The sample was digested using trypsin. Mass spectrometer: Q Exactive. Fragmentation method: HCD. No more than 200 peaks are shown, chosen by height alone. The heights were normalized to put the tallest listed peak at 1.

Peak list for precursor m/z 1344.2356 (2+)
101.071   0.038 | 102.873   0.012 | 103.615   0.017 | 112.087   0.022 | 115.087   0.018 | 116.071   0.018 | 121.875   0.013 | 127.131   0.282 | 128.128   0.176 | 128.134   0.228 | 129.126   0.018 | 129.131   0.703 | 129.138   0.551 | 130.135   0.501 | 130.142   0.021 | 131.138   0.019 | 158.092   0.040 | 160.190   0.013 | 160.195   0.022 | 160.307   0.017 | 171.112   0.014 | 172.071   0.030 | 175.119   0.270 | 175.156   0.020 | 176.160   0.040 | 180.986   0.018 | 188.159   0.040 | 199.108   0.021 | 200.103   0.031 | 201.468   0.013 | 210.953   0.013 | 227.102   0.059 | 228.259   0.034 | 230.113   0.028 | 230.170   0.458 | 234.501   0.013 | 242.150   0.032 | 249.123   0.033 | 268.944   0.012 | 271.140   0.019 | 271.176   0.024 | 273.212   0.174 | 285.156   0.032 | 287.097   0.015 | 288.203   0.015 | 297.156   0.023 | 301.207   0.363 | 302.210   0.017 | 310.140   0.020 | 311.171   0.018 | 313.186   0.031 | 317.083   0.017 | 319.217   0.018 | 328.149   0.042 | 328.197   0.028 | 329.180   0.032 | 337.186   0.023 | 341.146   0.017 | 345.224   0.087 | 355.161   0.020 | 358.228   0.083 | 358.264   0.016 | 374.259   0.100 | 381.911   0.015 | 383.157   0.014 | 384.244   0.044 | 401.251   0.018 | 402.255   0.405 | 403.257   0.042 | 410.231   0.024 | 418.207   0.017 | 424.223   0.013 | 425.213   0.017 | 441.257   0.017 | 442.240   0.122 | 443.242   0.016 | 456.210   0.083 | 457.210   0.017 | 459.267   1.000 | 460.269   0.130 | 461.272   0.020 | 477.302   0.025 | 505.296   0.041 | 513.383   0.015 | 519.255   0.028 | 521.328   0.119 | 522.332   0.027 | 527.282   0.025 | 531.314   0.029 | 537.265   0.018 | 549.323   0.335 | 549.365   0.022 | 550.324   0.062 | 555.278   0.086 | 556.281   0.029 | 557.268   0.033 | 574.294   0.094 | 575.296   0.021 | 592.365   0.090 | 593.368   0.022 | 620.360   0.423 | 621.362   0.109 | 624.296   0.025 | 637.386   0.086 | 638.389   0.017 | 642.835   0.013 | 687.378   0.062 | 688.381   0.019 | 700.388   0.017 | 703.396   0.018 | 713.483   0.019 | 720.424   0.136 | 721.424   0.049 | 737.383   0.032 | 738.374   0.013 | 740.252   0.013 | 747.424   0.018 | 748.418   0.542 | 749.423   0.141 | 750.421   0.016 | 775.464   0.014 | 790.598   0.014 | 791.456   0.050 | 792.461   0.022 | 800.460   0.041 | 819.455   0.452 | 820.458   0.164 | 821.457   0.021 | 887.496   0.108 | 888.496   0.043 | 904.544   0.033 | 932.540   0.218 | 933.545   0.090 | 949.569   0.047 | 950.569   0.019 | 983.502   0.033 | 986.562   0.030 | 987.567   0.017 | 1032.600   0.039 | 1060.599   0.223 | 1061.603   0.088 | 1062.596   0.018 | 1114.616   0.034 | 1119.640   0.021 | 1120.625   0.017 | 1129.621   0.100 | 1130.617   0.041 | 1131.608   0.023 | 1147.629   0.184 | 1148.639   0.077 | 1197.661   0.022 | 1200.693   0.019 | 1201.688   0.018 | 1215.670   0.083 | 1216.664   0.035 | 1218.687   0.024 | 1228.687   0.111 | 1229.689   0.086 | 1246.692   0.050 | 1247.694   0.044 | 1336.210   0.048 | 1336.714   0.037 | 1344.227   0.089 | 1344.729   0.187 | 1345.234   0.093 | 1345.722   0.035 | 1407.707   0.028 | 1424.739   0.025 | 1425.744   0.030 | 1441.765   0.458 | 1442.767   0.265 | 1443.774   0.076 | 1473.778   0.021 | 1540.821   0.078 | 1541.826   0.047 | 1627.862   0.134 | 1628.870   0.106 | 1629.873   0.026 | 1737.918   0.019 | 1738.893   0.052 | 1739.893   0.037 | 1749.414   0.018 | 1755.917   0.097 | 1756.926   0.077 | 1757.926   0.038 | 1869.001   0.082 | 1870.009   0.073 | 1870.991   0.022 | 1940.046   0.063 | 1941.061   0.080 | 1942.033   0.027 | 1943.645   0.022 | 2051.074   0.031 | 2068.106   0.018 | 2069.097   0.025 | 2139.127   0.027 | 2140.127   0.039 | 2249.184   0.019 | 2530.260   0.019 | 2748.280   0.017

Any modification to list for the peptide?
Yes. What should be reported: a TMT 6/10/11-plex tag on the N-terminus.

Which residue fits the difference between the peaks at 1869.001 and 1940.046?
The gap amounts to 71.045; the matching residue is alanine (A) at residue mass 71.037.

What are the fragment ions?
y1 175.119
y2 288.203
y3 345.224
y4 459.267
y5 574.294
y6 687.378
y7 800.460
y8 887.496
y9 986.562
y10 1114.616
y11 1215.670
y13 1441.765
y14 1540.821
y15 1627.862
y16 1755.917
y17 1869.001
y18 1940.046
y19 2068.106
y20 2139.127
b1 301.207
b2 402.255
b3 549.323
b4 620.360
b5 748.418
b6 819.455
b7 932.540
b8 1060.599
b9 1147.629
b10 1246.692
y1-NH3 158.092
y2-NH3 271.176
y3-NH3 328.197
y4-H2O 441.257
y4-NH3 442.240
y5-NH3 557.268
y11-H2O 1197.661
y13-NH3 1424.739
y16-H2O 1737.918
y16-NH3 1738.893
y19-NH3 2051.074
b2-H2O 384.244
b3-H2O 531.314
b9-H2O 1129.621
b10-H2O 1228.687
a1 273.212
a2 374.259
a3 521.328
a4 592.365
a5 720.424
a6 791.456
a7 904.544
a8 1032.600
a9 1119.640
prec(2+) 1344.227
internal GL 171.112
internal NG 172.071
internal PE-CO 199.108
internal AQ 200.103
internal PE 227.102
internal TQ 230.113
internal LQ 242.150
internal TF 249.123
internal AQA 271.140
internal NGL 285.156
internal DNG 287.097
internal PET-H2O 310.140
internal LQS-H2O 311.171
internal QAL 313.186
internal PET 328.149
internal LQS 329.180
internal FAQA 418.207
internal PETQ 456.210
internal PETQV 555.278
imm(Q) 101.071
imm(R-NH3) 112.087
intact tag 230.170
reporter ion 127.131
reporter ion 128.128
reporter ion 128.134
reporter ion 129.126
reporter ion 129.131
reporter ion 129.138
reporter ion 130.135
reporter ion 130.142
reporter ion 131.138
b1+i 302.210
b2+i 403.257
y4-NH3+i 443.242
internal PETQ+i 457.210
y4+i 460.269
y4+2i 461.272
a3+i 522.332
b3+i 550.324
internal PETQV+i 556.281
y5+i 575.296
a4+i 593.368
b4+i 621.362
y6+i 688.381
a5+i 721.424
b5+i 749.423
b5+2i 750.421
a6+i 792.461
b6+i 820.458
b6+2i 821.457
y8+i 888.496
b7+i 933.545
y9+i 987.567
b8+i 1061.603
b9-H2O+i 1130.617
b9+i 1148.639
y11+i 1216.664
b10-H2O+i 1229.689
b10+i 1247.694
prec(2+)+i 1344.729
prec(2+)+2i 1345.234
y13-NH3+i 1425.744
y13+i 1442.767
y13+2i 1443.774
y14+i 1541.826
y15+i 1628.870
y15+2i 1629.873
y16-NH3+i 1739.893
y16+i 1756.926
y16+2i 1757.926
y17+i 1870.009
y18+i 1941.061
y19+i 2069.097
y20+i 2140.127

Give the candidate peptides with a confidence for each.
[TMT6plex]-ATFAQALQSVPETQVSLLDNGLR, probability 0.99

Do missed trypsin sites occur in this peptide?
Missed sites: 0.

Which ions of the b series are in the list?
b1, b2, b3, b4, b5, b6, b7, b8, b9 and b10.

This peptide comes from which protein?
Cytochrome b-c1 complex subunit 1, mitochondrial (UQCRC1, A0A5F9DIE5), residues 36 to 58.